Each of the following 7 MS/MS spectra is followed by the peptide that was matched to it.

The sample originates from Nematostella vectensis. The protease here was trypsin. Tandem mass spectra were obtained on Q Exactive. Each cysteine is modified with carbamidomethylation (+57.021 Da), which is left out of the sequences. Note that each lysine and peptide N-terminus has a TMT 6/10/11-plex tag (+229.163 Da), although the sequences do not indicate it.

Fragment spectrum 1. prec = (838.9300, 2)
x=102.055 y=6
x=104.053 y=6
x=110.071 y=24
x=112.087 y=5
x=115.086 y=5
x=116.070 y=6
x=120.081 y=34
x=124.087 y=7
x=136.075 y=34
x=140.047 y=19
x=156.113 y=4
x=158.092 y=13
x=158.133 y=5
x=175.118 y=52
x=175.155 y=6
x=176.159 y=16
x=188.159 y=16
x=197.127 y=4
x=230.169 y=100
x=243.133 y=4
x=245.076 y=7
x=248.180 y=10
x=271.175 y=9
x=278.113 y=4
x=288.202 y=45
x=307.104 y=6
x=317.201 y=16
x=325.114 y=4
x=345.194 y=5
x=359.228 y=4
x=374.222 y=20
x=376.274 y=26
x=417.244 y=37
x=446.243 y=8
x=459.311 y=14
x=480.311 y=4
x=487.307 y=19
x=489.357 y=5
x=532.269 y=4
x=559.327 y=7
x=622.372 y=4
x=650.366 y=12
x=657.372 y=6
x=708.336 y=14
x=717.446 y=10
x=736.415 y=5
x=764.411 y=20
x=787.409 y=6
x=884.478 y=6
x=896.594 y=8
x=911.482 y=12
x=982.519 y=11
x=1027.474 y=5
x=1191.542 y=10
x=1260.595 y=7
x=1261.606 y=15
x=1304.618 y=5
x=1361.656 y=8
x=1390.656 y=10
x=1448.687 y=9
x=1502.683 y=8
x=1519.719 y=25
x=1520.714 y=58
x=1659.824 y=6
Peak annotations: 175.118: y1, 288.202: y2, 417.244: y3, 532.269: y4, 1027.474: y8, 317.201: b1, 374.222: b2, 487.307: b3, 650.366: b4, 764.411: b5, 911.482: b6, 982.519: b7, 1260.595: b9, 158.092: y1-NH3, 271.175: y2-NH3, 459.311: a3, 622.372: a4, 736.415: a5, 243.133: int(EL), 245.076: int(DE), 278.113: int(YN), 102.055: E immonium, 112.087: R-NH3 immonium, 120.081: F immonium, 136.075: Y immonium, 230.169: whole tag
Leading candidate: SGLYNFAYDELR 99%
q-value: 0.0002
Organism: Nematostella vectensis

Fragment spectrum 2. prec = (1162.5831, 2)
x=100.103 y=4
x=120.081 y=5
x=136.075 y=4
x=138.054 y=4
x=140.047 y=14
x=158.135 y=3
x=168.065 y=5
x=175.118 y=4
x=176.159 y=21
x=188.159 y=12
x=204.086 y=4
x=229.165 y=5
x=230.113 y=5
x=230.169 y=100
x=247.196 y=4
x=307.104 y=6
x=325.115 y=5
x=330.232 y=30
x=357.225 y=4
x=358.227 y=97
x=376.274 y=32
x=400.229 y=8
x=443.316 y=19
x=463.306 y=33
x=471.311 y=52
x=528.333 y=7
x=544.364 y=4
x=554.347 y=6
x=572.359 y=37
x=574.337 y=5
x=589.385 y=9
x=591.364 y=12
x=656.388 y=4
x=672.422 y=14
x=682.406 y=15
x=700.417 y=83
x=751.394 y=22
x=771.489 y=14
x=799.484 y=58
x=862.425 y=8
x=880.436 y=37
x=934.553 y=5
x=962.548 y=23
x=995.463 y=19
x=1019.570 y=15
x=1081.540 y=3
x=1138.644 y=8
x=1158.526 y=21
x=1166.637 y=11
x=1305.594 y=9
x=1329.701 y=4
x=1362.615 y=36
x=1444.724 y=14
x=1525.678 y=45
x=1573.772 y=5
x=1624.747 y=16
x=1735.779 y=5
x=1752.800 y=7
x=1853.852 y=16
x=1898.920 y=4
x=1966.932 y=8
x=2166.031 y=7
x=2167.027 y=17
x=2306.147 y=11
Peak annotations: 376.274: y1, 463.306: y2, 591.364: y3, 751.394: y4, 880.436: y5, 995.463: y6, 1158.526: y7, 1305.594: y8, 1362.615: y9, 1525.678: y10, 1624.747: y11, 1752.800: y12, 1853.852: y13, 1966.932: y14, 358.227: b1, 471.311: b2, 572.359: b3, 700.417: b4, 799.484: b5, 962.548: b6, 1019.570: b7, 1166.637: b8, 1329.701: b9, 1444.724: b10, 1573.772: b11, 574.337: y3-NH3, 862.425: y5-H2O, 1735.779: y12-NH3, 554.347: b3-H2O, 682.406: b4-H2O, 330.232: a1, 443.316: a2, 544.364: a3, 672.422: a4, 771.489: a5, 934.553: a6, 1138.644: a8, 230.113: int(TQ), 120.081: F immonium, 136.075: Y immonium, 230.169: whole tag
Leading candidate: QITQVYGFYDECQSK 99%
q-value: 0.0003

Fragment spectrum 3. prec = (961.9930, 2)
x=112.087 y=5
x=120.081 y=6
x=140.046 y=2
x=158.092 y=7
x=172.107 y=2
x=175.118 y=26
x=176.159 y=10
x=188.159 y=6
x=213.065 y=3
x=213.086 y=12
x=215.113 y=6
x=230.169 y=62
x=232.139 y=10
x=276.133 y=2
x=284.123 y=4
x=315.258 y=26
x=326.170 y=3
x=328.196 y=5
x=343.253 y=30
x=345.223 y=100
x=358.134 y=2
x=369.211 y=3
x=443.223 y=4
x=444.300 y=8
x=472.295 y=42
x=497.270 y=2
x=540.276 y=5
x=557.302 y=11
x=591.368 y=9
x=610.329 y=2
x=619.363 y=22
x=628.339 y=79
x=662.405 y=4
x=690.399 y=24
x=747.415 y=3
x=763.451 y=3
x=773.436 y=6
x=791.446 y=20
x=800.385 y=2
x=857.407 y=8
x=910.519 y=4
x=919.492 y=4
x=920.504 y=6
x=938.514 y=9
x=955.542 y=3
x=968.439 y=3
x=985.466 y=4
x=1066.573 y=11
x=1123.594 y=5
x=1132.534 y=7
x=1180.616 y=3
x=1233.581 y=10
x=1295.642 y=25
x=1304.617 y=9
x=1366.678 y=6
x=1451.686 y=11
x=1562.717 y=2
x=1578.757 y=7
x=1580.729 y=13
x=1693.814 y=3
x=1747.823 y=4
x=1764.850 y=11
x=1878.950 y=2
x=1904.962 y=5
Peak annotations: 175.118: y1, 232.139: y2, 345.223: y3, 557.302: y5, 628.339: y6, 800.385: y8, 857.407: y9, 985.466: y10, 1132.534: y11, 1233.581: y12, 1304.617: y13, 1451.686: y14, 1580.729: y15, 343.253: b1, 472.295: b2, 619.363: b3, 690.399: b4, 791.446: b5, 938.514: b6, 1066.573: b7, 1123.594: b8, 1180.616: b9, 1295.642: b10, 1366.678: b11, 1578.757: b13, 158.092: y1-NH3, 215.113: y2-NH3, 328.196: y3-NH3, 443.223: y4-NH3, 540.276: y5-NH3, 610.329: y6-H2O, 968.439: y10-NH3, 1562.717: y15-H2O, 773.436: b5-H2O, 920.504: b6-H2O, 315.258: a1, 444.300: a2, 591.368: a3, 662.405: a4, 763.451: a5, 910.519: a6, 213.086: int(PD), 276.133: int(FQ), 284.123: int(DAP), 326.170: int(PDI), 358.134: int(QGGD), 112.087: R-NH3 immonium, 120.081: F immonium, 230.169: whole tag
Leading candidate: IEFATFQGGDAPDIGR 99%
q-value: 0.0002
Organism: Nematostella vectensis

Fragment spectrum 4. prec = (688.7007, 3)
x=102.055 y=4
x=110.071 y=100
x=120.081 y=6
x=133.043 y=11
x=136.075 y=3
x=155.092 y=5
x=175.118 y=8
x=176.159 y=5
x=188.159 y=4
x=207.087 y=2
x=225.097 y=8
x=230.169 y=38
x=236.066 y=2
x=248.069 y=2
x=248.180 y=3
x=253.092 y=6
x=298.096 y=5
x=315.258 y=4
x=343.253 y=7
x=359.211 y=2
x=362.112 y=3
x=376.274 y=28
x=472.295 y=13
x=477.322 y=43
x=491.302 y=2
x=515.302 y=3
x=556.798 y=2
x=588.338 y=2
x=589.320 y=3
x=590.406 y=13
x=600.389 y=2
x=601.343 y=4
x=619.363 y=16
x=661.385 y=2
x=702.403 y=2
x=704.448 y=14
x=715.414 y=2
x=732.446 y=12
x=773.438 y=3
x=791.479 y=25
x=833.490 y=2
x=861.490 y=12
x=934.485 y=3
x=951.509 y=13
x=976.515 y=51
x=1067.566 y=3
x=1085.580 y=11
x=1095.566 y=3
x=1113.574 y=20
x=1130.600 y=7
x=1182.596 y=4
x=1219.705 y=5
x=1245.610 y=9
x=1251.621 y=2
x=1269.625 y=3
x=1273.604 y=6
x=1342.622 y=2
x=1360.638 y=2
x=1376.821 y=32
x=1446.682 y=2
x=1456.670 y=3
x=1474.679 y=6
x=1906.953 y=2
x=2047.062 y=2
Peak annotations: 376.274: y1, 477.322: y2, 590.406: y3, 704.448: y4, 791.479: y5, 951.509: y6, 343.253: b1, 472.295: b2, 619.363: b3, 732.446: b4, 861.490: b5, 976.515: b6, 1113.574: b7, 1273.604: b8, 1360.638: b9, 1474.679: b10, 934.485: y6-NH3, 1095.566: b7-H2O, 1342.622: b9-H2O, 1456.670: b10-H2O, 315.258: a1, 833.490: a5, 1085.580: a7, 1245.610: a8, 1446.682: a10, 225.097: int(DH-CO), 248.069: int(CS), 253.092: int(DH), 298.096: int(HC), 362.112: int(CSN), 102.055: E immonium, 110.071: H immonium, 120.081: F immonium, 133.043: C(cam) immonium, 230.169: whole tag
Leading candidate: LEFLEDHCSNITK 99%
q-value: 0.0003
Organism: Nematostella vectensis

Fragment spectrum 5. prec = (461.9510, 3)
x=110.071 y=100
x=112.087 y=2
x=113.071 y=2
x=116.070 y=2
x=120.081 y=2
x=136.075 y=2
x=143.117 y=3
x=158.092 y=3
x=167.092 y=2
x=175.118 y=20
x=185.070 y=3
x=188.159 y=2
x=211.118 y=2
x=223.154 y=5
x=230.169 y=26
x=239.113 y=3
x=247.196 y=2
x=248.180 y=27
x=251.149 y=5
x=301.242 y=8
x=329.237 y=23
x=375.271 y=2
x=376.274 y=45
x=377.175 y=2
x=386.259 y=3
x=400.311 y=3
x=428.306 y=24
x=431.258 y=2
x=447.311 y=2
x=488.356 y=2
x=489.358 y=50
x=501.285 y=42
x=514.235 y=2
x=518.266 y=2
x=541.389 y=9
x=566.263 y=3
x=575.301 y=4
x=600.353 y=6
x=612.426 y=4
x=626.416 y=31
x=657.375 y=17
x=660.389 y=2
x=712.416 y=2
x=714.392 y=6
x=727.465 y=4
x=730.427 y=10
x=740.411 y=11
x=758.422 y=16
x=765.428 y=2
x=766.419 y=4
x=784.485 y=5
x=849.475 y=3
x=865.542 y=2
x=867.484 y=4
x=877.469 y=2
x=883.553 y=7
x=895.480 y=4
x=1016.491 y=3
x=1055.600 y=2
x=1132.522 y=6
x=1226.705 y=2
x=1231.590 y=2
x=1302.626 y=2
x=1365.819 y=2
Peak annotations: 376.274: y1, 489.358: y2, 626.416: y3, 727.465: y4, 784.485: y5, 883.553: y6, 1055.600: y8, 329.237: b1, 386.259: b2, 501.285: b3, 600.353: b4, 657.375: b5, 758.422: b6, 895.480: b7, 865.542: y6-H2O, 740.411: b6-H2O, 877.469: b7-H2O, 301.242: a1, 730.427: a6, 867.484: a7, 211.118: int(TH-CO), 223.154: int(HL-CO), 239.113: int(TH), 251.149: int(HL), 110.071: H immonium, 230.169: whole tag
Leading candidate: VGDVGTHLK 99%
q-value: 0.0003
Organism: Nematostella vectensis

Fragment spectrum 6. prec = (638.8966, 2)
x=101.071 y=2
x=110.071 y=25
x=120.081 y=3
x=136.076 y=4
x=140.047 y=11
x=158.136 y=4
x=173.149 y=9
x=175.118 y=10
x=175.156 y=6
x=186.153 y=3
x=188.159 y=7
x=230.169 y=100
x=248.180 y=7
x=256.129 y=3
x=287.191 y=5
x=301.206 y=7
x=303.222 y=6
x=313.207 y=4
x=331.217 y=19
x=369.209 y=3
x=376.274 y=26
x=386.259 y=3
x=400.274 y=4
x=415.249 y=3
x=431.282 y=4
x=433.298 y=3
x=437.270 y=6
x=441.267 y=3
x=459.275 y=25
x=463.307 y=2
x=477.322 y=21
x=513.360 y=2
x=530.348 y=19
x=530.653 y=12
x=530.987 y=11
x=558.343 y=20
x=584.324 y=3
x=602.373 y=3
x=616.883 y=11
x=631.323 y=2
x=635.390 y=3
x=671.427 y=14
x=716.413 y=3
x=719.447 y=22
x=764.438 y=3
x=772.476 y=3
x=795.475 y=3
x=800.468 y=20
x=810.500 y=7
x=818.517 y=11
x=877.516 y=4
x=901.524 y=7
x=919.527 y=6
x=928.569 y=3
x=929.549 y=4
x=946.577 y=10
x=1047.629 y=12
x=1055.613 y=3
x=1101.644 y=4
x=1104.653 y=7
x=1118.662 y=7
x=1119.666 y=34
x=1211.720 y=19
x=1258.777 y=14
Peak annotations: 376.274: y1, 463.307: y2, 635.390: y4, 764.438: y5, 877.516: y6, 301.206: b1, 400.274: b2, 513.360: b3, 901.524: b7, 230.169: whole tag
Leading candidate: AVIETASK 90%
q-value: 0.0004
Organism: Nematostella vectensis

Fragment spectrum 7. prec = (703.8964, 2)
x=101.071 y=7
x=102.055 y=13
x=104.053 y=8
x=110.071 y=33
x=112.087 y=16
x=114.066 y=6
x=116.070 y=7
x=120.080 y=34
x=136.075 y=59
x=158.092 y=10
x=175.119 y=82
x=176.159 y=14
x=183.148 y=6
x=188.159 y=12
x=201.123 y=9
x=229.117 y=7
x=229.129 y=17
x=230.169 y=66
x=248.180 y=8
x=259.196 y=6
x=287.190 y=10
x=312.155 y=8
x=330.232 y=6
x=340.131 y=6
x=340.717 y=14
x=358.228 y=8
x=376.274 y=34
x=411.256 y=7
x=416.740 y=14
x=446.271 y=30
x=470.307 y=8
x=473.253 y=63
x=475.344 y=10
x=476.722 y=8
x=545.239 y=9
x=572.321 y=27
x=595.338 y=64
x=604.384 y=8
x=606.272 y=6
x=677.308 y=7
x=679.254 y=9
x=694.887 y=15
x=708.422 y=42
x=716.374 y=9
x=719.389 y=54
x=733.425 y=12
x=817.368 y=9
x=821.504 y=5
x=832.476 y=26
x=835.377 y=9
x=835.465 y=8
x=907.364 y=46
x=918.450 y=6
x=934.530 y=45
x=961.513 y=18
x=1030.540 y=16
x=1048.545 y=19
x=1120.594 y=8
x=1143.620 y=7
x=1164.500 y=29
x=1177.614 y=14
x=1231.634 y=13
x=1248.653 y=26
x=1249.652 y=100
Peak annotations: 175.119: y1, 446.271: y4, 835.465: y7, 934.530: y8, 1120.594: y10, 287.190: b1, 358.228: b2, 473.253: b3, 572.321: b4, 719.389: b5, 832.476: b6, 961.513: b7, 1048.545: b8, 158.092: y1-NH3, 229.129: y2-NH3, 1030.540: b8-H2O, 1143.620: b9-H2O, 259.196: a1, 330.232: a2, 694.887: p-H2O++, 102.055: E immonium, 112.087: R-NH3 immonium, 120.080: F immonium, 230.169: whole tag
Leading candidate: GADVFLESLAR 99%
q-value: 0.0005
Organism: Nematostella vectensis